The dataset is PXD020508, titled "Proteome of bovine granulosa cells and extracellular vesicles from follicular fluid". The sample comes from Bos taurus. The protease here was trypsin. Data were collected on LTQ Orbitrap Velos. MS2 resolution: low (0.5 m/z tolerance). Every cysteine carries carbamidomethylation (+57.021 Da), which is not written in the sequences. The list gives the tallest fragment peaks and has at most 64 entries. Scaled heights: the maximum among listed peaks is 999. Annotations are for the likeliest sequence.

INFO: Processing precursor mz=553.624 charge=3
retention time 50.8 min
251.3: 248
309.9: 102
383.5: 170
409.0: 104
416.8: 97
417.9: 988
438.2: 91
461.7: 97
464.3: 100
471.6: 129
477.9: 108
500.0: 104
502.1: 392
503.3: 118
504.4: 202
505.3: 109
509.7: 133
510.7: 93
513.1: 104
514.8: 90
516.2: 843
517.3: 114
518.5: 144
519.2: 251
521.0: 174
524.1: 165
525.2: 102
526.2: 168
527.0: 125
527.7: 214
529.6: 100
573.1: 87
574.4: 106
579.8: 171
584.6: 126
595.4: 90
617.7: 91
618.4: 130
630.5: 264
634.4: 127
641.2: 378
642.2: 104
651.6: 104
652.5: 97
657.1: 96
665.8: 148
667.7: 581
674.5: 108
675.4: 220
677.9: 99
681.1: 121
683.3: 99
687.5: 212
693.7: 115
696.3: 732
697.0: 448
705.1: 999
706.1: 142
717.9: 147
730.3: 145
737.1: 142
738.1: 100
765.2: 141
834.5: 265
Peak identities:
* 618.4 = y6
* 383.5 = y7++
* 641.2 = y12++
* 705.1 = y13++
* 516.2 = y14+++
* 251.3 = b2
* 584.6 = y11++ or b11-H2O++
Plausible peptides:
* LHQLSSIDFSGGNRK	strong, 90%
Modified residues: none; Formula: C71H115N23O23; Bond coverage: 5 of 14; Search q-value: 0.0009; From protein: Low-density lipoprotein receptor-related protein 8 (LRP8, F6PYA5); Position in protein: 599-613; Precursor neutral mass: 1657.850 Da